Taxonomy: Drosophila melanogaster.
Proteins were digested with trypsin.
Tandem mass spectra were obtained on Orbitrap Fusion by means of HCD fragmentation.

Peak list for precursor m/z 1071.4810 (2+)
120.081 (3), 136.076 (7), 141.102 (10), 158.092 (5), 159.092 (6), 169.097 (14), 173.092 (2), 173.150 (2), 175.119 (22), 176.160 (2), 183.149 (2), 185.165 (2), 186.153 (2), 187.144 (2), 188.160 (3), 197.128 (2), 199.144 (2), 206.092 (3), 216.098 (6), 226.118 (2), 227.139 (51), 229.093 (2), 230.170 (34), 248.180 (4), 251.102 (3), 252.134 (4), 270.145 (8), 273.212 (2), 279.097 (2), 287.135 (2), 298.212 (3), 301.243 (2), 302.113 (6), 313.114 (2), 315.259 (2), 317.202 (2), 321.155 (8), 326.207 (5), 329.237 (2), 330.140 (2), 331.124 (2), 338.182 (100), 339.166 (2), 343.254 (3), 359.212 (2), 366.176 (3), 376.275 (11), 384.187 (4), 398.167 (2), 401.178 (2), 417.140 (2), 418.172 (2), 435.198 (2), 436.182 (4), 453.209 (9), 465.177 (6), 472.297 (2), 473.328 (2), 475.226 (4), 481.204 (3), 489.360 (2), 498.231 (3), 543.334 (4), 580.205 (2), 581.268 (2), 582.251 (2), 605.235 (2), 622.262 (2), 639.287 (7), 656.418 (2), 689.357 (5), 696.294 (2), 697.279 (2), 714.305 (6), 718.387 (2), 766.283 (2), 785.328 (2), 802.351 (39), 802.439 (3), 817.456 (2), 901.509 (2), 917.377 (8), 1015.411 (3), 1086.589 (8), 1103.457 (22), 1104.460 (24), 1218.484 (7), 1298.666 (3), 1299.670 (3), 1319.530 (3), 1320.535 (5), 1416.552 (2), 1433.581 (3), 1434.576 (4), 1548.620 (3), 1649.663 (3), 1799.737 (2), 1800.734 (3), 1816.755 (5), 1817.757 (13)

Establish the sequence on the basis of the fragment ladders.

From precursor m/z 1071.4810 and charge 2+, the neutral mass comes to 2140.947 Da.

y ladder, read from the C-terminal end, beginning with water plus a proton (19.018):
y1 175.119: +156.101 = R
y2 338.182: +163.063 = Y
y3 453.209: +115.027 = D
y4 639.287: +186.078 = W
y5 802.351: +163.064 = Y
y6 917.377: +115.026 = D
y7 1103.457: +186.080 = W
y8 1218.484: +115.027 = D
y9 1319.530: +101.046 = T
y10 1433.581: +114.051 = N
y 1816.755: +383.174 = an unassigned stretch
From the final y ion to the whole peptide (MH+): 325.20 = an unassigned stretch

The b ladder begins at 1.007 (a proton) and is read from the N-terminus:
b 227.139: +226.132 = an unassigned stretch
b 326.207: +99.068 = V

The steps fix [226.132 Da]V[383.174 Da]NTDWDYWDYR, where a mass stands for residues that they leave open.

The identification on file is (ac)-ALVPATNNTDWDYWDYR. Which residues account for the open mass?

(ac)-AL accounts for the 226.132 gap (calc. 226.132).
PATN accounts for the 383.174 gap (calc. 383.180).
Calculated mass 2140.949 Da; observed 2140.947 Da.

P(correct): 0.99
Identified fragments: 338.18 [y2], 227.14 [b2], 802.35 [y5], 1104.46 [y7 13C], 1103.46 [y7], 175.12 [y1], 169.10 [int PA], 141.10 [int PA-28], 453.21 [y3], 321.16 [y2-17], 917.38 [y6], 270.15 [int PAT], 1218.48 [y8], 136.08 [immonium Y], 639.29 [y4], 159.09 [immonium W], 216.10 [int TN], 302.11 [int DW], 465.18 [int WDY], 1816.76 [y14], 158.09 [y1-17], 326.21 [b3], 384.19 [int PATN], 436.18 [y3-17], 252.13 [int PAT-18], 1434.58 [y10 13C], 298.21 [a3], 498.23 [int PATNN], 251.10 [int DY-28], 1800.73 [y14-17 13C], 1319.53 [y9], 1433.58 [y10], 417.14 [int DWD], 287.14 [int ATN], 435.20 [y3-18], 313.11 [int NTD-18], 1416.55 [y10-17], 1799.74 [y14-17], 199.14 [a2], 279.10 [int DY], 331.12 [int NTD], 330.14 [int TNN], 229.09 [int NN], 173.09 [int AT], 197.13 [int VP], 622.26 [y4-17], 401.18 [int ATNN], 785.33 [y5-17], 580.21 [int DWDY]